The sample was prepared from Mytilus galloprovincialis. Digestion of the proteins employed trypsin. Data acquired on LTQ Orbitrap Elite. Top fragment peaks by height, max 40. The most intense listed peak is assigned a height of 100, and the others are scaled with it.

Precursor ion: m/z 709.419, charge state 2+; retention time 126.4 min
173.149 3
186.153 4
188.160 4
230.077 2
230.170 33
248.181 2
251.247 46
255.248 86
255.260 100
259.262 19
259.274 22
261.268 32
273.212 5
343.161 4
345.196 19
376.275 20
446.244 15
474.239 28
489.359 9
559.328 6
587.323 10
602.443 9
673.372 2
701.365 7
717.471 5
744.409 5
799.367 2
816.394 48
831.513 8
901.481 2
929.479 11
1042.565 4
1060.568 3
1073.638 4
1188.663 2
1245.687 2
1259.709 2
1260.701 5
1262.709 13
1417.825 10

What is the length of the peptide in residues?
8 amino acid residues.

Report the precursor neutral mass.
Take the m/z, subtract 1.00728, multiply what remains by 2, and you get 1416.823 Da.

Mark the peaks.
230.170 = intact tag | 343.161 = internal IND | 345.196 = b1 | 376.275 = y1 | 446.244 = a2 | 474.239 = b2 | 489.359 = y2 | 559.328 = a3 | 587.323 = b3 | 602.443 = y3 | 673.372 = a4 | 701.365 = b4 | 717.471 = y4 | 799.367 = b5-NH3 | 816.394 = b5 | 831.513 = y5 | 901.481 = a6 | 929.479 = b6 | 1042.565 = b7 | 1073.638 = y7 | 1417.825 = precursor

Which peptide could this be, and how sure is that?
(tmt)-DEINDLLK(tmt)
Confidence: 99%